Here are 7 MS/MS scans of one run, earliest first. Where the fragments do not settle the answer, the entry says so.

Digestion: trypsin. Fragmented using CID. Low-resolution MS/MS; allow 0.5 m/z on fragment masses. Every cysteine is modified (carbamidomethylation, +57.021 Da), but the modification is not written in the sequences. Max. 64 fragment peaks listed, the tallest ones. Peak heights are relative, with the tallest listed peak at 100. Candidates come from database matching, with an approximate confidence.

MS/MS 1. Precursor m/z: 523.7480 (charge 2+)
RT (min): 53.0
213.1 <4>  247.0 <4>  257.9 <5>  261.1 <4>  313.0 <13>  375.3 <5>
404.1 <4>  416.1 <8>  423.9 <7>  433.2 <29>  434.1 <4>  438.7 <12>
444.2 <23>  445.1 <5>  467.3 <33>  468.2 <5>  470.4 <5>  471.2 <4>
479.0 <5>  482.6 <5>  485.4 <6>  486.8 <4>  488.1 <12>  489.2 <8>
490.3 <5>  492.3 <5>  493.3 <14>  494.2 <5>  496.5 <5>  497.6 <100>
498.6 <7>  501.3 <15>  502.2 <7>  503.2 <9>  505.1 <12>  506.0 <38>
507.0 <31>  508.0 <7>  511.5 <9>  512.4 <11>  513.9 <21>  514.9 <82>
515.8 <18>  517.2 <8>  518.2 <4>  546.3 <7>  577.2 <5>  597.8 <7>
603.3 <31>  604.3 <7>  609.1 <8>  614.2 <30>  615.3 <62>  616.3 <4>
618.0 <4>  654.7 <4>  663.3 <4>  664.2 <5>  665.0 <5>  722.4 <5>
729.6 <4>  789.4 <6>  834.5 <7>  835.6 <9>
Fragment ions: none
Sequence: unassigned

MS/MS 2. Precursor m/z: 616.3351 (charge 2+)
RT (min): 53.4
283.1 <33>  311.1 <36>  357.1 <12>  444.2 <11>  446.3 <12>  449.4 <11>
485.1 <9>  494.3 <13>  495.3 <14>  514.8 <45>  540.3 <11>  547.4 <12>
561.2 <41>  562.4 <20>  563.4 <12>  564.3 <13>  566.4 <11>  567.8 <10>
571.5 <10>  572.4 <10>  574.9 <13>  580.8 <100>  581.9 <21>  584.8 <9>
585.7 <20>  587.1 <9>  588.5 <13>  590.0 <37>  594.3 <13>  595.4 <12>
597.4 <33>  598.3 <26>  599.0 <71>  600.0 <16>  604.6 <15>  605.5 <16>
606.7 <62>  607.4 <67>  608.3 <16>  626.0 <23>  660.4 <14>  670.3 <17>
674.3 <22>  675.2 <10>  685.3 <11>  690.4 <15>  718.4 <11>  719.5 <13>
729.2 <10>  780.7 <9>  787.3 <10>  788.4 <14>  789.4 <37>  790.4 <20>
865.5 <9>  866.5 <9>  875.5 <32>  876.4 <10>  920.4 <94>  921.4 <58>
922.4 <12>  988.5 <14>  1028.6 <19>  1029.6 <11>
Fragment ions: 446.3: y4, 547.4: y5 +T, 660.4: y6 +L, 788.4: y8 +GA, 875.5: y9 +S, 988.5: y10 +L, 357.1: b3 +NEL, 444.2: b4 +S, 572.4: b6 +GA, 685.3: b7 +L, 607.4: prec-H2O++, 876.4: y9 isotope
Sequence: NELSGALTGLTR
Estimated probability: 65%
Also possible: anything else, 35%

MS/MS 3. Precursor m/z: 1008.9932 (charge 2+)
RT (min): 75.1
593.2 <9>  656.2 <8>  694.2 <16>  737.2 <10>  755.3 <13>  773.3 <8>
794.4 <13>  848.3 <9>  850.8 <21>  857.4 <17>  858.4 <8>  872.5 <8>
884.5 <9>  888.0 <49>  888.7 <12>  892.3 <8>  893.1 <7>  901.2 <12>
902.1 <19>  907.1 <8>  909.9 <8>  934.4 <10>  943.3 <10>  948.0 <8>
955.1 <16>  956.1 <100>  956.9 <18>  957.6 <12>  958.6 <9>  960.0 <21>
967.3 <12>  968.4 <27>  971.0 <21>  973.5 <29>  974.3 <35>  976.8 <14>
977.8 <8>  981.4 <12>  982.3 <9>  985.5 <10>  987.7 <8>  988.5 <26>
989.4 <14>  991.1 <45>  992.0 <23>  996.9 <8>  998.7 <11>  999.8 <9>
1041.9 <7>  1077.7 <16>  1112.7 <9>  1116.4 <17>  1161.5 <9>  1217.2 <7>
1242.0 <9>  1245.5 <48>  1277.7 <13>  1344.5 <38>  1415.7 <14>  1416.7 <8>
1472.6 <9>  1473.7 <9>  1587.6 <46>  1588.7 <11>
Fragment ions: none
Sequence: unassigned

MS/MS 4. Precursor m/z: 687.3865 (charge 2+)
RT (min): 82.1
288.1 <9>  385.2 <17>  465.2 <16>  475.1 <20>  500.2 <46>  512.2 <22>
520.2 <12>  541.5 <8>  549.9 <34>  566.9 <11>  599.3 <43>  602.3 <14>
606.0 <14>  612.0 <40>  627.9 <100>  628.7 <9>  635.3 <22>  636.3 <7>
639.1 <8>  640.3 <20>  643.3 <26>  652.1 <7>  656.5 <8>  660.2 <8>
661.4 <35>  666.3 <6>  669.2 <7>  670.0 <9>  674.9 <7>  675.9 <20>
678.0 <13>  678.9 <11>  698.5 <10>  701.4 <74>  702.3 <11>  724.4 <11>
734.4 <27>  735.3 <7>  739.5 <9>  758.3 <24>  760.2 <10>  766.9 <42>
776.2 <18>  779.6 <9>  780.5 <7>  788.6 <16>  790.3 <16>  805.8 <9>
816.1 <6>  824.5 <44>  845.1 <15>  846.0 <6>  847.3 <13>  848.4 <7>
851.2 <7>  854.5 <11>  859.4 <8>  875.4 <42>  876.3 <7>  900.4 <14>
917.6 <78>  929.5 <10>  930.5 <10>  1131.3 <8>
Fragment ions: 520.2: y4, 635.3: y5 +D, 734.4: y6 +V, 847.3: y7 +I, 602.3: y10++ +LDQ, 640.3: b6, 739.5: b7 +V, 854.5: b8 +D, 636.3: y5 isotope, 735.3: y6 isotope, 848.4: y7 isotope
Sequence: GILDQIVDPYLK
Estimated probability: 60%
Also possible: anything else, 40%

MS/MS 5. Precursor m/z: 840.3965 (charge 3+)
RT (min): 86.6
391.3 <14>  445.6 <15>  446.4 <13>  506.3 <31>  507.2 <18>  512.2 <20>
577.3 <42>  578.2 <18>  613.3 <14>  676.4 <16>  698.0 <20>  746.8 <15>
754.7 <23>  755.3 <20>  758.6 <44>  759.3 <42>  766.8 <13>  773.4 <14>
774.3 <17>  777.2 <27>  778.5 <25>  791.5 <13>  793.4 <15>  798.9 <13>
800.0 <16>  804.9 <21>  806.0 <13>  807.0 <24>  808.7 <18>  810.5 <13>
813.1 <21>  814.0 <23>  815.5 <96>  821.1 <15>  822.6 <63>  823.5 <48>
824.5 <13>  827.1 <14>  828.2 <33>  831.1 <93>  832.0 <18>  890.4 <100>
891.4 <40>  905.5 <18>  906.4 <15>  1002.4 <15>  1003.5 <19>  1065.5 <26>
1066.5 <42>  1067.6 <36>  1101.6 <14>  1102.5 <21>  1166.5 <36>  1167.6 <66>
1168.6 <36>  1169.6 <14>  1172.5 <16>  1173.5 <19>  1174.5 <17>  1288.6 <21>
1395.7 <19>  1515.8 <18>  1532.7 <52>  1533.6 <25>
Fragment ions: 446.4: y4, 613.3: y11++, 815.5: y14++ +NYK, 890.4: b8, 1173.5: b21++, 800.0: b14-H2O++, 506.3: y13+++ or b13+++, 758.6: y13++ or b13++, 1167.6: y10 or b10, 1515.8: y13 or b13, 891.4: b8 isotope
Sequence: [Gln->pyro-Glu]-QVHHFSGNNYKGYTTRAEAEAR
Estimated probability: 25%
Also possible: anything else, 75%

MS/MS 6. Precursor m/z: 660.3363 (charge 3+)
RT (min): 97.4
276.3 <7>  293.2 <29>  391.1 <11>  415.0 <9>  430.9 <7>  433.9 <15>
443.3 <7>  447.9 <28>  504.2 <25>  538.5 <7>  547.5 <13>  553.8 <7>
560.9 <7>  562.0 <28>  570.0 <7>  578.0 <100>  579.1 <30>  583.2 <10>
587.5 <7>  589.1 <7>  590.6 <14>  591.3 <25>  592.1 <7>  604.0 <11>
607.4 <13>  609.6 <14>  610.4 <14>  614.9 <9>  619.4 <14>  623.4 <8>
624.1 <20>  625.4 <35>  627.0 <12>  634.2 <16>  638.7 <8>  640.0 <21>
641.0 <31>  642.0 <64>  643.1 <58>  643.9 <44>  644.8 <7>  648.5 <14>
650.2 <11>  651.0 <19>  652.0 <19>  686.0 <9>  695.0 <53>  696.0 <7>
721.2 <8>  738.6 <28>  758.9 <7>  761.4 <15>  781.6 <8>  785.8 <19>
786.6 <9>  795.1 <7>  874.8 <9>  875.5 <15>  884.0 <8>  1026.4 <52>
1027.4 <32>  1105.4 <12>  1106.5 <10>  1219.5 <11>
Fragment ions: 276.3: y2 +TR, 391.1: y3 +D, 504.2: y4 +L, 591.3: y5 +S, 761.4: y7 +VA, 884.0: y16++, 1105.4: b10, 609.6: b11++ +L, 695.0: b13++ +VA, 738.6: b14++ +S, 795.1: b15++ +L, 686.0: b13-H2O++, 785.8: b15-H2O++, 1106.5: b10 isotope
Sequence: VIDSEEVFDALVASLDTR
Estimated probability: 90%
Also possible: none found
Theoretical neutral mass: 1977.9895 Da; Share of listed intensity explained: 20%

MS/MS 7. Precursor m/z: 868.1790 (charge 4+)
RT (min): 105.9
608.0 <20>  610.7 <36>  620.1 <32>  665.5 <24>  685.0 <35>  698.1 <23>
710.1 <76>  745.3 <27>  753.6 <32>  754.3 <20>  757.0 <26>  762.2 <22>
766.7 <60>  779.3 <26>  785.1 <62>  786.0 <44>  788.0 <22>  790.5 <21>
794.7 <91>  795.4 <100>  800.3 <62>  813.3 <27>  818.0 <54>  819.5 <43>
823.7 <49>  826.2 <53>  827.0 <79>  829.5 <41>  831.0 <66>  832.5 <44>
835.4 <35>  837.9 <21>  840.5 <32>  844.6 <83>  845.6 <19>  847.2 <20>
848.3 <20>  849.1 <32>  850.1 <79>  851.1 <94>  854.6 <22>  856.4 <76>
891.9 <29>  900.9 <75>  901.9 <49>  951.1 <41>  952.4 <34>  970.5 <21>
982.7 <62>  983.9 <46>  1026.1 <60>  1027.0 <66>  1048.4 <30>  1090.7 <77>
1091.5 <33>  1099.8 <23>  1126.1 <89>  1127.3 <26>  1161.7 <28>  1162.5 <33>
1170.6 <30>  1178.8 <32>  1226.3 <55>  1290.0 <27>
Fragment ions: 900.9: y16++, 982.7: y17++ +Y, 1026.1: y18++ +S, 1090.7: y19++ +E, 1126.1: y20++ +A, 1161.7: y21++ +A, 1226.3: y22++ +E, 818.0: y22+++, 1290.0: y23++ +Q, 835.4: b16++
Sequence: FQSSAVSALQEAAESYLVGLFEDTNLCAIHAK
Estimated probability: 90%
Also possible: none found
Theoretical neutral mass: 3468.6871 Da; Share of listed intensity explained: 20%